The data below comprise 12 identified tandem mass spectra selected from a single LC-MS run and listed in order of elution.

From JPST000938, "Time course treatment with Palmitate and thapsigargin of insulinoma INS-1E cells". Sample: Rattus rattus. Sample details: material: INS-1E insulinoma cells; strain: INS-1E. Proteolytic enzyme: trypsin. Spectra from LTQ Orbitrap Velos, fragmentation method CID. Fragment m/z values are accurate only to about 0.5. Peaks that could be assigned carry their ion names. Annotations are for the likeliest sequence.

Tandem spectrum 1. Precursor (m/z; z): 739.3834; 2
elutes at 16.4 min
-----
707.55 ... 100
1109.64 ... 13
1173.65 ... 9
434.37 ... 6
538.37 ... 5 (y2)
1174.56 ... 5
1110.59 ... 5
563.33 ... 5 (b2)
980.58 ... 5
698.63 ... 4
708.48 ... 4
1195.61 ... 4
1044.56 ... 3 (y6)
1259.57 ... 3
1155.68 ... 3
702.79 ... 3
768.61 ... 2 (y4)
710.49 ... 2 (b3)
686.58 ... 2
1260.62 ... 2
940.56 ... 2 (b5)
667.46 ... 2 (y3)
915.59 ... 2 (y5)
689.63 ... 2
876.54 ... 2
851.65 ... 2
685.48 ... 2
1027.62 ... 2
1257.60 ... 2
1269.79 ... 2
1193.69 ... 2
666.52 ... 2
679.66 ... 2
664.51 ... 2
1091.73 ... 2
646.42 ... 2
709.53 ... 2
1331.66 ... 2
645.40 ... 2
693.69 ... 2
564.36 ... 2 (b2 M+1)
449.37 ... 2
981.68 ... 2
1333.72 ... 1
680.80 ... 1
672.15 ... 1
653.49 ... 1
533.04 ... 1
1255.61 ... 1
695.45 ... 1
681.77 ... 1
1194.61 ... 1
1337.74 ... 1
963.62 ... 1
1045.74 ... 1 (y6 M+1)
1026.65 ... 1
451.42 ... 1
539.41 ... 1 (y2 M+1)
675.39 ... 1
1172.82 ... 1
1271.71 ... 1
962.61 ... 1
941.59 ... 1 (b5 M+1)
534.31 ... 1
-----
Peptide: [+304.2054]-EEM[+15.9949]TESK[+304.2054] - 0.90
Precursor error: -4.7 ppm
Measured neutral mass: 1476.752 Da

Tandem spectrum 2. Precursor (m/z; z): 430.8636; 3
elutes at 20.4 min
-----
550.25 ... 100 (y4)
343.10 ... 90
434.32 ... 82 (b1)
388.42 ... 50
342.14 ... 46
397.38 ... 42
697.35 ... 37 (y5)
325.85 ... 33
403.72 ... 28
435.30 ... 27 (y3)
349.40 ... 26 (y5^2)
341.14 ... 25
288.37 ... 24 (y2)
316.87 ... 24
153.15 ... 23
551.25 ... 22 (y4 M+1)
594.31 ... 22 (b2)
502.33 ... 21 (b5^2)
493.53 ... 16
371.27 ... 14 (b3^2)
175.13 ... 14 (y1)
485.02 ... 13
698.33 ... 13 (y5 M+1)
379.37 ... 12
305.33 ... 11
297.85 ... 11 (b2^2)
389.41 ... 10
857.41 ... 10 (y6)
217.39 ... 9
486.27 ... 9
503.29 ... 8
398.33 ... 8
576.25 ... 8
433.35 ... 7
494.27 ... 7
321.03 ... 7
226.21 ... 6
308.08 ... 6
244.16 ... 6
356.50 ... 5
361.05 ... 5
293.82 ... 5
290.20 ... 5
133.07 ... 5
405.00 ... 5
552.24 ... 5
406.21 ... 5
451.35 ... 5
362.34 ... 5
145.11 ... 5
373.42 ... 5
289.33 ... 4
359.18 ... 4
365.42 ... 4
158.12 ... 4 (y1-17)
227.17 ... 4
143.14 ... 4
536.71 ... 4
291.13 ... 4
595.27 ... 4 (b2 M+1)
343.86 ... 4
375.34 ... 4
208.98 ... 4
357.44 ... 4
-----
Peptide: [+304.2054]-EC[+57.0215]M[+15.9949]DM[+15.9949]LR - 0.99
Precursor error: -2.4 ppm
From protein: Glutaminase kidney isoform, mitochondrial (Gls, P13264)
Measured neutral mass: 1289.569 Da

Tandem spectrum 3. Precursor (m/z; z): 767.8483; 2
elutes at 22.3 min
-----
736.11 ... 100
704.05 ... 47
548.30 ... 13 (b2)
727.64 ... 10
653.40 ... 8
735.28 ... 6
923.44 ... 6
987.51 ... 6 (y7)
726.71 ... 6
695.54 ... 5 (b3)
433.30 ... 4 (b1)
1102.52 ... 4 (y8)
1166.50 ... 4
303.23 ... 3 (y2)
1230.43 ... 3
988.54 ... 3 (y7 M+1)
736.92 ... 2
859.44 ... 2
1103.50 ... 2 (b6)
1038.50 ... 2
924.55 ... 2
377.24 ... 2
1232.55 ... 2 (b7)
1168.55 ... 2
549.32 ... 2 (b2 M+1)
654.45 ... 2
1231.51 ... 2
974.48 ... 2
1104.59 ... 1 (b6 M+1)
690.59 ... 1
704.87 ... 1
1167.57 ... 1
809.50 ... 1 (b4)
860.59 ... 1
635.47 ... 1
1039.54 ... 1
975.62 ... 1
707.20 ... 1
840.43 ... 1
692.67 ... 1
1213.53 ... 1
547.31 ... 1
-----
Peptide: [+304.2054]-QDFNM[+15.9949]M[+15.9949]EQR - 0.90
Precursor error: -2.5 ppm
From protein: Gamma-adducin (Add3, Q62847)
Measured neutral mass: 1533.682 Da

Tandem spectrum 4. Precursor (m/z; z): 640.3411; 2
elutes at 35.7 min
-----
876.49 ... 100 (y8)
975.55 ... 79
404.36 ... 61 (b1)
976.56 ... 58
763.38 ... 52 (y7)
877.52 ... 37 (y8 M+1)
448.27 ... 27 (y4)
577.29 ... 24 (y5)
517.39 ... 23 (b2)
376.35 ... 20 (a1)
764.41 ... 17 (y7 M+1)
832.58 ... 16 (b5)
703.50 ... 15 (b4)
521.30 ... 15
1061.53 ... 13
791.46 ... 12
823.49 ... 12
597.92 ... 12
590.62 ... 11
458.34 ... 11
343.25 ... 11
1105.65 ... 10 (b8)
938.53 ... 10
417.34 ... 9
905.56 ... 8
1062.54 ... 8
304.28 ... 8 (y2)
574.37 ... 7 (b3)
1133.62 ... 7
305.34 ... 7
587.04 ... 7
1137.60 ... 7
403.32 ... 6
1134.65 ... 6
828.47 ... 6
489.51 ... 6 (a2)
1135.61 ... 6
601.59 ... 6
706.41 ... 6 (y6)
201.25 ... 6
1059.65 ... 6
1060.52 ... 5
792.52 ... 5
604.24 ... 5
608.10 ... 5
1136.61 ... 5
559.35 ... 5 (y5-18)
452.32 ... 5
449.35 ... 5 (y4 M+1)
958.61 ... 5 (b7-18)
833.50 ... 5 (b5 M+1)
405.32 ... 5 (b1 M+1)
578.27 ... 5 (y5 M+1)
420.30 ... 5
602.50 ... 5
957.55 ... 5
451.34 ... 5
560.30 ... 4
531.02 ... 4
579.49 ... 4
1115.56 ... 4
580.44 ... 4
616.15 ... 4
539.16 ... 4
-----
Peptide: [+304.2054]-VLGEEGSER - 0.99
Precursor error: -3.6 ppm
From protein: 17S U2 SnRNP complex component HTATSF1 (Htatsf1, A6KSQ2)
Measured neutral mass: 1278.668 Da

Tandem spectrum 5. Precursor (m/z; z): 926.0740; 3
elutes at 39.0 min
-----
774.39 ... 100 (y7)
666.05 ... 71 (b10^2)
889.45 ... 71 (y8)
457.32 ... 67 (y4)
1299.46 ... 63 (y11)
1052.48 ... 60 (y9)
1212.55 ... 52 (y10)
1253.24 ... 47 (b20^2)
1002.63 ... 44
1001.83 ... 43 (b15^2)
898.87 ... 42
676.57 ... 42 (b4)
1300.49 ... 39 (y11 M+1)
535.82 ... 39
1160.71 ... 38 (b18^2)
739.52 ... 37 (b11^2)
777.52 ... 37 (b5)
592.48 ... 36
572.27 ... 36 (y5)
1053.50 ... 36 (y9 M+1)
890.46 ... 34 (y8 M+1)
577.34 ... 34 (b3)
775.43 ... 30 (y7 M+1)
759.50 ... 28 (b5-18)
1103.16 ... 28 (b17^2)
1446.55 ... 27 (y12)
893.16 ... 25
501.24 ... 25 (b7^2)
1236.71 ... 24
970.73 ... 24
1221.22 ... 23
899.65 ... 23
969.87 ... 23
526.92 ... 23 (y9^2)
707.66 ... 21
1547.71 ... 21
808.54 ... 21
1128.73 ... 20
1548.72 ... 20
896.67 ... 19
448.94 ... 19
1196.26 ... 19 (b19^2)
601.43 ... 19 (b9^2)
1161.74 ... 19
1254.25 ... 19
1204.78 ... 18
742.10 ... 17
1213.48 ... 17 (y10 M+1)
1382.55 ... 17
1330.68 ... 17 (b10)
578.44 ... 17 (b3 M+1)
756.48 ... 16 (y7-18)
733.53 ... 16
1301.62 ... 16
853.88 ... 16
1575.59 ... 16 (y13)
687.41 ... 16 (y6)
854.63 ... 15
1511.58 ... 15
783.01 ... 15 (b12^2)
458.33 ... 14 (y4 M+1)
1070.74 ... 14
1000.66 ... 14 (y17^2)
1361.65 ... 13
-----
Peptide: [+304.2054]-GSQVTHSSLEM[+15.9949]SC[+57.0215]YDSDDANPR - 0.99
Precursor error: -0.6 ppm
From protein: Neuron navigator 1 (Nav1, D4A5I4)
Measured neutral mass: 2775.200 Da

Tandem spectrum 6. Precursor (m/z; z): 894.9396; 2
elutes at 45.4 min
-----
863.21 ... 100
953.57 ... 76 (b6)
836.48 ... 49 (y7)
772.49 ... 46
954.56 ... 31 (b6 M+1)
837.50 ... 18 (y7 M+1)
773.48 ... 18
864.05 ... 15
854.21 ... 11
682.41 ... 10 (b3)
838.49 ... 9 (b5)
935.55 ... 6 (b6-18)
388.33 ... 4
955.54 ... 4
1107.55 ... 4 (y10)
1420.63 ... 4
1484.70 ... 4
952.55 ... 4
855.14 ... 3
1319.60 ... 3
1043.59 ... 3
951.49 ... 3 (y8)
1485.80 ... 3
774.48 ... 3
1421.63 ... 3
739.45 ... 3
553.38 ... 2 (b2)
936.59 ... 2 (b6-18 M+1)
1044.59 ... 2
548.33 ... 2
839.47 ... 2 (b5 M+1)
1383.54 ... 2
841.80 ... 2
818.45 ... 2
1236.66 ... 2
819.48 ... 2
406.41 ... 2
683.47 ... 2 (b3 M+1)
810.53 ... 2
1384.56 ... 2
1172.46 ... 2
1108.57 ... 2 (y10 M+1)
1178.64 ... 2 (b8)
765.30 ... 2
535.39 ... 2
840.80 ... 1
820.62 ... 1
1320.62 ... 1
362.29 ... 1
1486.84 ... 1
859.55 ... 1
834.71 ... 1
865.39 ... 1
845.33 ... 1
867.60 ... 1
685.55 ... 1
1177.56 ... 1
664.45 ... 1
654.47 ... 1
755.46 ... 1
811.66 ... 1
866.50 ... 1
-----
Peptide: [+304.2054]-TFEGVDPQTTSM[+15.9949]R - 0.99
Precursor error: -1.1 ppm
From protein: Rab GDP dissociation inhibitor alpha (Gdi1, P50398)
Measured neutral mass: 1787.865 Da

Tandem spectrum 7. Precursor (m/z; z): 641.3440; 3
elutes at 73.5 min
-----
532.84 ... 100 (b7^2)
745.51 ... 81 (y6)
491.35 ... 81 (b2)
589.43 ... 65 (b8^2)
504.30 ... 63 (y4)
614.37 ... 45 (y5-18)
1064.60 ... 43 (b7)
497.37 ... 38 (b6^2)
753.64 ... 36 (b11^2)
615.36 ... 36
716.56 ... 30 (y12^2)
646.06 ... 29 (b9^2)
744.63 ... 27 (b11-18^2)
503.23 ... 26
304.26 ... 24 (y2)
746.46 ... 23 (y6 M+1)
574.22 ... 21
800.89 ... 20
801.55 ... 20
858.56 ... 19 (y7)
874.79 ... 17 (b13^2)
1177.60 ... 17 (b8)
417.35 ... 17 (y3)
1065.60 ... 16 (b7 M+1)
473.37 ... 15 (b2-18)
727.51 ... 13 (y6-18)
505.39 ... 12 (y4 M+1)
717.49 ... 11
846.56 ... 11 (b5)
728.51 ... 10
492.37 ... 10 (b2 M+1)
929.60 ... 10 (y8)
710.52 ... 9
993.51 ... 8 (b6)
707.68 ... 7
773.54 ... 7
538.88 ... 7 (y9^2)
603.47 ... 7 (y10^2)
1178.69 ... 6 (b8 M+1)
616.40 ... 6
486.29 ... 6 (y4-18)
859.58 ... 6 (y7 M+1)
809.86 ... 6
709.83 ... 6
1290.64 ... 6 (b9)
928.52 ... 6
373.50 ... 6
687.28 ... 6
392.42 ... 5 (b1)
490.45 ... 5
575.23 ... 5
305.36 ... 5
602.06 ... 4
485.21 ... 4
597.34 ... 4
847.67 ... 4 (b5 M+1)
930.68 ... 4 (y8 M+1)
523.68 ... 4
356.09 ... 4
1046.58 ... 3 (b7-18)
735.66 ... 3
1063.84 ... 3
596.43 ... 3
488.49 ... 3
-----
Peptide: [+304.2054]-SVPEEM[+15.9949]ALLQSLER - 0.99
Precursor error: -1.6 ppm
From protein: Leucine rich repeat containing 40 (Lrrc40, A0A8I6GL58)
Measured neutral mass: 1921.010 Da

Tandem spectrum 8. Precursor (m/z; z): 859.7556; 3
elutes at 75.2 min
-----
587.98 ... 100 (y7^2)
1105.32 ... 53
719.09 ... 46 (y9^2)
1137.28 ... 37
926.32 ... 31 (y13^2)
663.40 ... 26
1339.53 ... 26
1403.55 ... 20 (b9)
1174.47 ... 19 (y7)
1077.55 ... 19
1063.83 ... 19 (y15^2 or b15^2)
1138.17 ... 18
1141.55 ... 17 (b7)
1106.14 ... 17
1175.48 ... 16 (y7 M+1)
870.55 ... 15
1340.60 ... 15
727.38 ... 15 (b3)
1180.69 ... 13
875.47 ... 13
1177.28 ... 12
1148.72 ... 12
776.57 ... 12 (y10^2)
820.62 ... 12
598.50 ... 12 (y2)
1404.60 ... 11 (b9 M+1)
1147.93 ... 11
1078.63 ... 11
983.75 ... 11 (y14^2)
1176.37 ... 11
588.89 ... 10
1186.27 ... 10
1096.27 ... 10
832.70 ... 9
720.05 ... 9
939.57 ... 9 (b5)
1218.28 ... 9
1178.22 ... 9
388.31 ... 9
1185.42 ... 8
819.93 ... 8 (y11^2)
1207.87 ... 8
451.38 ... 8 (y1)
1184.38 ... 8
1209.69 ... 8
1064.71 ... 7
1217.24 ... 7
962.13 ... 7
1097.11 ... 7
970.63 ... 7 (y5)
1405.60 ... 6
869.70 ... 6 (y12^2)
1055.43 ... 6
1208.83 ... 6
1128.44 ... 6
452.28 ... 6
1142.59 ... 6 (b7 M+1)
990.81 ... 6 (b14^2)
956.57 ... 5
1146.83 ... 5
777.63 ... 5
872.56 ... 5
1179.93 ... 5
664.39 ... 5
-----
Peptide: [+304.2054]-M[+15.9949]C[+57.0215]DLVSDFDGFSERFK[+304.2054] - 0.99
Precursor error: -2.0 ppm
From protein: Adenylosuccinate synthetase isozyme 2 (Adss2, A6JGD7)
Measured neutral mass: 2576.245 Da

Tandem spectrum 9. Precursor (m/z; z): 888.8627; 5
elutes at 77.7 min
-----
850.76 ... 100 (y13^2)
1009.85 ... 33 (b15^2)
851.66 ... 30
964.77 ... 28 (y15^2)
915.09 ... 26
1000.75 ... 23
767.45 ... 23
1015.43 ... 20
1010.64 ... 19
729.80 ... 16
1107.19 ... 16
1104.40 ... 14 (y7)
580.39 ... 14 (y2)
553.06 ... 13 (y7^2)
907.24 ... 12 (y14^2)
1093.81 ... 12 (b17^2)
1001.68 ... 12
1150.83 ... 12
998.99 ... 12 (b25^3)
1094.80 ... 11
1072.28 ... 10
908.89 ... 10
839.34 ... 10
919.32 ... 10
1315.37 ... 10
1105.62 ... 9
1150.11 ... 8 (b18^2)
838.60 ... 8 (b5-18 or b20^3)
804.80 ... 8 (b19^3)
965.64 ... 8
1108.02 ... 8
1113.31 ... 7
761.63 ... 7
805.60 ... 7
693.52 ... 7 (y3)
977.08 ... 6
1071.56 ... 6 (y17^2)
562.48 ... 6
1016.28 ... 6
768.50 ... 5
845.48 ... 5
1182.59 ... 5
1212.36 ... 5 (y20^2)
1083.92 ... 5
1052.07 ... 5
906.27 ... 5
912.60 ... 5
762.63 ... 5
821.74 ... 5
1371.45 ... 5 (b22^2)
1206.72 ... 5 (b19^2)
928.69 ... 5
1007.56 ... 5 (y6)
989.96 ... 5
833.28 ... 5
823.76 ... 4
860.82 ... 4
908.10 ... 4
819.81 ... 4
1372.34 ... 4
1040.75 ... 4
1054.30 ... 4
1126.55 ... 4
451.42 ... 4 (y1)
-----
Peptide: [+304.2054]-THVTLHGAELC[+57.0215]DESYPALLTDIPVGDLNPGEQLEK[+304.2054] - 0.90
Precursor error: -0.2 ppm
From protein: Trafficking protein particle complex subunit 11 (Trappc11, D3ZHI8)
Measured neutral mass: 4439.277 Da

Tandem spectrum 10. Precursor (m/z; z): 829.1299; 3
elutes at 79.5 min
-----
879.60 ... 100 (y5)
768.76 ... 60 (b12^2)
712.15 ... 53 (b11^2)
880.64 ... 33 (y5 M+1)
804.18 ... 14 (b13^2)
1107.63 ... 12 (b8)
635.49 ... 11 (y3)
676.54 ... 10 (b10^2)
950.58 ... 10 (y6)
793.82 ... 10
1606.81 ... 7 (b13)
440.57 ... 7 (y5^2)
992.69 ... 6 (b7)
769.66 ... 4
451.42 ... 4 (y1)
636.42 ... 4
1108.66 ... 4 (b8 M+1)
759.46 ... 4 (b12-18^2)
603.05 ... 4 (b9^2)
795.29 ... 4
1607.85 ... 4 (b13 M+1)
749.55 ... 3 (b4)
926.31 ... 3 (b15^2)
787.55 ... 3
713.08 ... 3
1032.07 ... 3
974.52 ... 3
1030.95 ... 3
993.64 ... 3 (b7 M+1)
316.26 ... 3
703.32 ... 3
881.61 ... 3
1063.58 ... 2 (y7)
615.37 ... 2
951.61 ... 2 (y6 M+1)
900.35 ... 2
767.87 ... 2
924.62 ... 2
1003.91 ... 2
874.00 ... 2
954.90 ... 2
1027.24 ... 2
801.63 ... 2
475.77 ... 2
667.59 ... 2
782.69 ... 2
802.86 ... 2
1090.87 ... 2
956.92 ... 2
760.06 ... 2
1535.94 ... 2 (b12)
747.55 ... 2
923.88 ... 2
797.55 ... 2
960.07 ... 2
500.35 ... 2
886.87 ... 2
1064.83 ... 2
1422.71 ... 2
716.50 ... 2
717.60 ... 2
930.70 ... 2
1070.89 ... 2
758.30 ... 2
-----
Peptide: [+304.2054]-TTELATADPFALAPFPSK[+304.2054] - 0.99
Precursor error: -1.9 ppm
Measured neutral mass: 2484.368 Da

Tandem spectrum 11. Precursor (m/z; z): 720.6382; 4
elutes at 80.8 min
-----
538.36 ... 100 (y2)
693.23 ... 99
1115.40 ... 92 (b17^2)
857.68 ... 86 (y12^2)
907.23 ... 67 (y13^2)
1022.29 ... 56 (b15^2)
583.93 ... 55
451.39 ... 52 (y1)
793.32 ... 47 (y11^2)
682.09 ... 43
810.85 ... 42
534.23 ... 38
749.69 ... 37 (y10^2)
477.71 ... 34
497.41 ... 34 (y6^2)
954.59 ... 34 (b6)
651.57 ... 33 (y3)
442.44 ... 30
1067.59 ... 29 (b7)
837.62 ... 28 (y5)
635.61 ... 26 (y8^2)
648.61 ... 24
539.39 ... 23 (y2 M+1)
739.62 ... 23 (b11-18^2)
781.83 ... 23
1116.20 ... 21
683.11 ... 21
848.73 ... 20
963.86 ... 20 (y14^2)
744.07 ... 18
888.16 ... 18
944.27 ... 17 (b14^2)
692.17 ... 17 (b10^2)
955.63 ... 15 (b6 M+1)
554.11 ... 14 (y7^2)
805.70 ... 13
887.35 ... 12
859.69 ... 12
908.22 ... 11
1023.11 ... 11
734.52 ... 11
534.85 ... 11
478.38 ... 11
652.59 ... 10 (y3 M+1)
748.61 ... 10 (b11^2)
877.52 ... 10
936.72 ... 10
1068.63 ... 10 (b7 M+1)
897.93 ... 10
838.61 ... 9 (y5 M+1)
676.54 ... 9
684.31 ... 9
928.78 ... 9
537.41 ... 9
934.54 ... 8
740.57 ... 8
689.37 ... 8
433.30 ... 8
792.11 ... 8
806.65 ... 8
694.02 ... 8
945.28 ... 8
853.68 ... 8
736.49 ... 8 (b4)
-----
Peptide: [+304.2054]-TDSQM[+15.9949]ALVESLDYLRGEISK[+304.2054] - 0.99
Precursor error: +1.0 ppm
From protein: Midasin (Mdn1, A0A0G2K9L9)
Measured neutral mass: 2878.524 Da

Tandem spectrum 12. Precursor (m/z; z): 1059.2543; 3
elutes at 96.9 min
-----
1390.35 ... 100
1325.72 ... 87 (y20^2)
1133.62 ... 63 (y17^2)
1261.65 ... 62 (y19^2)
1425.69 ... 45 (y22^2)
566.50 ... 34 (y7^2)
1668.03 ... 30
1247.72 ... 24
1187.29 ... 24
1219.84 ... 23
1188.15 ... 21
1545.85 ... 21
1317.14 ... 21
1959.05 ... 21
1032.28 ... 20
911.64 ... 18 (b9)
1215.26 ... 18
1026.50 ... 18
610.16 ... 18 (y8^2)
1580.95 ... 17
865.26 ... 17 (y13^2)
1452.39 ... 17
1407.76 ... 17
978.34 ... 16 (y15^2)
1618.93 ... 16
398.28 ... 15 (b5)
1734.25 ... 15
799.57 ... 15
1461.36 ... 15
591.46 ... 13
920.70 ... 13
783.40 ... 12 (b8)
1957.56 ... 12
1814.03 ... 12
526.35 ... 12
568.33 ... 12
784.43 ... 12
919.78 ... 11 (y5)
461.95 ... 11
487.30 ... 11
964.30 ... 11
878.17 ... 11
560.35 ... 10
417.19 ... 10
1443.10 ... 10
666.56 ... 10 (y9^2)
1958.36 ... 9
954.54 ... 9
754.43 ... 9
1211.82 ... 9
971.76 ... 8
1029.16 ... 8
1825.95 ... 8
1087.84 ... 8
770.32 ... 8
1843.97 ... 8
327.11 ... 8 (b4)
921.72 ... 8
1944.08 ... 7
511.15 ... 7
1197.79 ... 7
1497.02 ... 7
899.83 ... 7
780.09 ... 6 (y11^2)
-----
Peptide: [+42.0106]-AAAAAEQQQFYLLLGNLLSPDNVVRK[+304.2054] - 0.99
Precursor error: +2.1 ppm
From protein: Importin 5 (Ipo5, A0ABK0LAL4)
Measured neutral mass: 3174.741 Da